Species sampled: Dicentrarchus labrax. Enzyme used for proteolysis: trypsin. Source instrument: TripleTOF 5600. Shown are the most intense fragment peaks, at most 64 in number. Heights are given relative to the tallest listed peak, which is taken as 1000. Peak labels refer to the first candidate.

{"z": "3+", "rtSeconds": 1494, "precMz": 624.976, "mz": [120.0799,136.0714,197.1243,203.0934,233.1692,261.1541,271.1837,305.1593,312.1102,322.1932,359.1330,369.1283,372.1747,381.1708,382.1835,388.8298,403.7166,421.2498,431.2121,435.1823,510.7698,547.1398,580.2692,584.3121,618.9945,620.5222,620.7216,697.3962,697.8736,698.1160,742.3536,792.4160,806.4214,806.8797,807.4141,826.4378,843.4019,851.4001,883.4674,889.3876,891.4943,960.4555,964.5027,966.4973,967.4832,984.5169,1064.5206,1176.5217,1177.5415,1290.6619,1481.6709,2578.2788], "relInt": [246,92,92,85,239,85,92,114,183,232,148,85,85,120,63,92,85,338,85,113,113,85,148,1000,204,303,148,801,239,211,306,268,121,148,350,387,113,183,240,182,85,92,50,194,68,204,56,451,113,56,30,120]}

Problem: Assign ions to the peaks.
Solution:
y2 322.1932
y3 421.2498
y4 584.3121
y5 697.3962
y6 826.4378
y7 883.4674
y8 984.5169
y13(2+) 806.8797
b2 261.1541
b6 742.3536
b7 889.3876
b10 1176.5217
y2-NH3 305.1593
y8-H2O 966.4973
y8-NH3 967.4832
a2 233.1692
int C[Propionamide]H 312.1102
F immonium 120.0799

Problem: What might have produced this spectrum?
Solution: FIC[Propionamide]HGLM[Oxidation]TGEIYVFR
How sure: secure

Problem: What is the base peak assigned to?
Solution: The annotation at m/z 584.3121 is y4, which stands for the last 4 residues (YVFR), charge 1+.